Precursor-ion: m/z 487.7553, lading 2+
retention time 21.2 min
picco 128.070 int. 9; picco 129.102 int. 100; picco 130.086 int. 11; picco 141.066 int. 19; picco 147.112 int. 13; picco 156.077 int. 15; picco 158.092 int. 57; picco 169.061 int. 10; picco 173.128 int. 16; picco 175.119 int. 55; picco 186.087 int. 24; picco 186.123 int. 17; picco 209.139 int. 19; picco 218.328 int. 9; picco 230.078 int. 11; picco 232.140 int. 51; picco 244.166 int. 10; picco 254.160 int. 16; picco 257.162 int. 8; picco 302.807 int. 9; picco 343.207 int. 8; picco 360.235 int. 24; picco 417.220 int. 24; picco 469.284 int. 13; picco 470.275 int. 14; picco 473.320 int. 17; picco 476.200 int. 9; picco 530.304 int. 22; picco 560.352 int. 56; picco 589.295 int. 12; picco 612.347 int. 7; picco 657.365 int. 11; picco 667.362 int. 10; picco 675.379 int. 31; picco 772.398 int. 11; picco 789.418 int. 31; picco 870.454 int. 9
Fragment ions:
| m/z | ion |
|---|---|
| 175.119 | y1 |
| 232.140 | y2 |
| 360.235 | y3 |
| 473.320 | y4 |
| 560.352 | y5 |
| 675.379 | y6 |
| 789.418 | y7 |
| 186.087 | b2 |
| 343.207 | y3-17 |
| 657.365 | y6-18 |
| 772.398 | y7-17 |
| 169.061 | b2-17 |
| 158.092 | a2 |
| 186.123 | internal KG |
| 230.078 | internal ND |
Suggested sequence: NANDSLKGR - 0.99
Theoretical neutral mass: 973.4941 Da
Precursor neutral mass: 973.496 Da

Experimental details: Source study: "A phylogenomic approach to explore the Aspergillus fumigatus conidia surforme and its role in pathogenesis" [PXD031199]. Enzymatic digestion was performed using trypsin. Recorded on Q Exactive HF.